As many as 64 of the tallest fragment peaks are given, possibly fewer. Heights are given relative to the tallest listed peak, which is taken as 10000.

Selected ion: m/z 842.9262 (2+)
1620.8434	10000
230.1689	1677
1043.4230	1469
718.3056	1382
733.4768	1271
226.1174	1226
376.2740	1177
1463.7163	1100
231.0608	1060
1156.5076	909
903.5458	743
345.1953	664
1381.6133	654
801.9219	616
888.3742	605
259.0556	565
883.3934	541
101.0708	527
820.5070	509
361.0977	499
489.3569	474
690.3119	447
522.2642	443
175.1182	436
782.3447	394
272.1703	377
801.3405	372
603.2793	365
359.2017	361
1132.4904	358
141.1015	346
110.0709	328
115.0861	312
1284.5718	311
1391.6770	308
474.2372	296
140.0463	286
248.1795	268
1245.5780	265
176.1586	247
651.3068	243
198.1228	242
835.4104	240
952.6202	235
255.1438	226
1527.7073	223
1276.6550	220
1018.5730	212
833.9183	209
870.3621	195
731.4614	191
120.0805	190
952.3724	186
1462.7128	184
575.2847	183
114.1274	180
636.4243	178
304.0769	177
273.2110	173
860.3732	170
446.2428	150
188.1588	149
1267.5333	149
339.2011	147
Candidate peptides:
- (+229.16)-DEEDM(+15.99)SPFLK(+229.16) [secure, 99%]
Calculated monoisotopic mass: 1683.8431 Da; Precursor mass error: -3.1 ppm; Backbone bonds with an ion: 9 of 9; Source protein: Propionyl-CoA carboxylase alpha chain, mitochondrial (NEMVEDRAFT_v1g171935, A7SLP5); Organism: Nematostella vectensis; Stretches of unproven order: none
Identified fragments: immonium F at 120.0805, tag ion at 230.1689, b1 at 345.1953, y1 at 376.2740, a2 at 446.2428, b2 at 474.2372, y2 at 489.3569, a3 at 575.2847, b3 at 603.2793, y3 at 636.4243, a4 at 690.3119, b4 at 718.3056, y4 at 733.4768, b5-CH4SO at 801.3405, y5 at 820.5070, prec-H2O++ at 833.9183, b6-CH4SO at 888.3742, y6-CH4SO at 903.5458, b6 at 952.3724, y7-CH4SO at 1018.5730, b8-CH4SO at 1132.4904, b9-CH4SO at 1245.5780, y9-CH4SO at 1276.6550

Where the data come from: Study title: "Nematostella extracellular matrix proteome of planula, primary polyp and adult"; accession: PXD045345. The sample material stems from Nematostella vectensis. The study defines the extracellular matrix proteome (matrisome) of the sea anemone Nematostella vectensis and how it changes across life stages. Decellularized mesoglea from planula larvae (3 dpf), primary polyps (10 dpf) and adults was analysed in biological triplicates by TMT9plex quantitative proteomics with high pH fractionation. Sample conditions: material: decellularized mesoglea (extracellular matrix). Protein cleavage by trypsin. MS instrument: Q Exactive.